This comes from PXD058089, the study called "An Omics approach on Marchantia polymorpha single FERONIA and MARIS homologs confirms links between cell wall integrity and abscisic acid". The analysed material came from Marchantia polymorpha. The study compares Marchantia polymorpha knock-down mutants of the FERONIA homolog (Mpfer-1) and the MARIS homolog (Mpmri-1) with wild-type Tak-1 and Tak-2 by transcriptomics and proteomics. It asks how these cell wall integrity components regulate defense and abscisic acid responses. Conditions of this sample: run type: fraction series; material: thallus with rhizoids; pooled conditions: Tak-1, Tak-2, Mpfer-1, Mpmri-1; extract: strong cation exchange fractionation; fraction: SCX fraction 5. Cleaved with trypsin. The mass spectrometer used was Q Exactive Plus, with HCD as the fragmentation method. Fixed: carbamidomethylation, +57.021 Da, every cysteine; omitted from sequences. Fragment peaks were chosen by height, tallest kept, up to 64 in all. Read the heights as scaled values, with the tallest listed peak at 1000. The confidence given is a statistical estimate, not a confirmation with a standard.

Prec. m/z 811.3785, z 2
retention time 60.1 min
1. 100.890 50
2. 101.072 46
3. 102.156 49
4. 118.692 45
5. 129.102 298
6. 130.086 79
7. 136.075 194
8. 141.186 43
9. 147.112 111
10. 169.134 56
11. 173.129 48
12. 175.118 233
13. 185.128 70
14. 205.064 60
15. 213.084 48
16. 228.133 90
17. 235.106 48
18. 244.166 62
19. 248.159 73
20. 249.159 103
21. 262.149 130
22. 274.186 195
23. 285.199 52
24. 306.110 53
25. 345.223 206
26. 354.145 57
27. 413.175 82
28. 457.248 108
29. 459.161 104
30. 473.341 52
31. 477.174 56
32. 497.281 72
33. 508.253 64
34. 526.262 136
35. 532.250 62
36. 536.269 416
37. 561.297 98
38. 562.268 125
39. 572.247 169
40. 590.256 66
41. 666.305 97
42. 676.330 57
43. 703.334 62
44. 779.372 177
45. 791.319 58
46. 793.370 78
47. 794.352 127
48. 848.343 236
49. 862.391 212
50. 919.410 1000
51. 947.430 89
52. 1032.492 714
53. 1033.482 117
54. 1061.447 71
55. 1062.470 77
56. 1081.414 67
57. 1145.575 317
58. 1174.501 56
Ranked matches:
  GGGTGM[+15.9949]ILGGEDTDGLR [firm]
Modified residues: oxidation on M6
Monoisotopic mass: 1620.7413 Da
Matched intensity: 54%
Backbone bonds with an ion: 8 of 16
Source protein: Nuclear/nucleolar GTPase 2 (AXG93_4343s1040, A0A176VU66)
Protein positions: 170-186
Organism: Marchantia polymorpha
Precursor neutral mass: 1620.742 Da
Annotated peaks: 175.118 y1, 205.064 int. GM[+15.9949], 228.133 int. LGG, 306.110 int. TGM[+15.9949], 345.223 y3, 413.175 b6-CH4SO, 459.161 b6-H2O, 477.174 b6, 526.262 b7-CH4SO, 561.297 y5, 562.268 a7, 572.247 b7-H2O, 590.256 b7, 666.305 y13-H2O(2+), 676.330 y6, 703.334 b8, 779.372 parent-CH4SO(2+), 862.391 y8, 919.410 y9, 1032.492 y10, 1061.447 b12, 1145.575 y11